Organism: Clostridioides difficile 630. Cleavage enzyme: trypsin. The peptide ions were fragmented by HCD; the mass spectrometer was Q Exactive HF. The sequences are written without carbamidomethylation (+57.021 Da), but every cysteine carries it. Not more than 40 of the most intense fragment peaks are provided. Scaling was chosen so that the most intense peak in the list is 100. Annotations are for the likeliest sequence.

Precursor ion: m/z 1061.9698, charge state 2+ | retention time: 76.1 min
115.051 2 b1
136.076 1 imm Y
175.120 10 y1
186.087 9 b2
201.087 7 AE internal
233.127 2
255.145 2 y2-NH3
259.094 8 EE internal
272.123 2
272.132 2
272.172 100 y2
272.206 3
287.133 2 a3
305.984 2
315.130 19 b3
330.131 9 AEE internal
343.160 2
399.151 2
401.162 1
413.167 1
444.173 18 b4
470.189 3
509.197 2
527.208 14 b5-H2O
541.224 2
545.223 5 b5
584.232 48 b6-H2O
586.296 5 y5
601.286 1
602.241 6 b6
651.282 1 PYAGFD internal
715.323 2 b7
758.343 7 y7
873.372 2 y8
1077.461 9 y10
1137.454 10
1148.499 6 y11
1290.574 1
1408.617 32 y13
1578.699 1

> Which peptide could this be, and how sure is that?
[+43.0058]-AAEETGLPYAGFDGDQADPR
Assignment confidence: 90%

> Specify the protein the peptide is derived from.
(R)-2-hydroxyisocaproyl-CoA dehydratase alpha subunit (hadB, Q5U924), residues 360 to 379 (shared; other genes: 2).

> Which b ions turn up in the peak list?
b1, b2, b3, b4, b5, b6 and b7.

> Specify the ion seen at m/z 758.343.
m/z 758.343 is assigned as y7, that is, the last 7 residues (GDQADPR), charge 1+.